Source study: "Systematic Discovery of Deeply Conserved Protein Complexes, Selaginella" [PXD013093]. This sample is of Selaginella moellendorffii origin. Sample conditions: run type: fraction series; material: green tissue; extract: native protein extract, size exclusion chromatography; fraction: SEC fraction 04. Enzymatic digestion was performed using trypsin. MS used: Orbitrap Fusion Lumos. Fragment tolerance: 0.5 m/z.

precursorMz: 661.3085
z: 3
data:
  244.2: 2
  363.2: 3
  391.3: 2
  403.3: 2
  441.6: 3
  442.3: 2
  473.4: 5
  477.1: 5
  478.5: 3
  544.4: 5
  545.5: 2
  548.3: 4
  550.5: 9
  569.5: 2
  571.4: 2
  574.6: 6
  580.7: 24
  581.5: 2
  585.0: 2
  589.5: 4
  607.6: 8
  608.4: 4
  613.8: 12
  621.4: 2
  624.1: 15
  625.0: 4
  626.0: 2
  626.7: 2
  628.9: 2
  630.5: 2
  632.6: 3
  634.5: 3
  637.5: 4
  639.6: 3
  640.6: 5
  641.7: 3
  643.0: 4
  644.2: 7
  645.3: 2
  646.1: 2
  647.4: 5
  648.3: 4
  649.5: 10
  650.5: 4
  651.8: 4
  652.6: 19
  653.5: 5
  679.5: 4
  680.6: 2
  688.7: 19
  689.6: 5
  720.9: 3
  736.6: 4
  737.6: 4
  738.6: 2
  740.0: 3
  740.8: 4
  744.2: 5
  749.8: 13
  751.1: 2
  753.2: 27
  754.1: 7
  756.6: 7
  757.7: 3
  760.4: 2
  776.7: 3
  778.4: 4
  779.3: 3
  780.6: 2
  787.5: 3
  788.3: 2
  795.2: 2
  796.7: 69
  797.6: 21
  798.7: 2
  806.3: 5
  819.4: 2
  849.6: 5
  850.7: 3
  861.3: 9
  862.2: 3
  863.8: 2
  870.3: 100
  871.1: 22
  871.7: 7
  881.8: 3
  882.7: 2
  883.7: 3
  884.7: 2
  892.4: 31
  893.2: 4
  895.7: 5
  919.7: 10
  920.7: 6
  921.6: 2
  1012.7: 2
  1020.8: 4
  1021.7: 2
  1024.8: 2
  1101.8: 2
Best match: SGVFSEEFM[Oxidation]APFPHVER
Probability correct: 0.99
Molecular formula: C90H128N22O27S; Calculated mass: 1980.9040 Da; Error: -0.2 ppm; Intensity explained: 42%; Precursor neutral mass: 1980.904 Da; Order taken from the database: S1-G2, M9-H14, V15-R17
Identified fragments:
y14^2 870.3
y13^2 796.7
y12^2 753.2
y14^3 580.7
y11^2 688.7
y10^2 624.1
y15^2 919.7
y9^2 550.5
y14-H2O^2 or y14-NH3^2 861.3
y3 403.3
b3 244.2
b4 391.3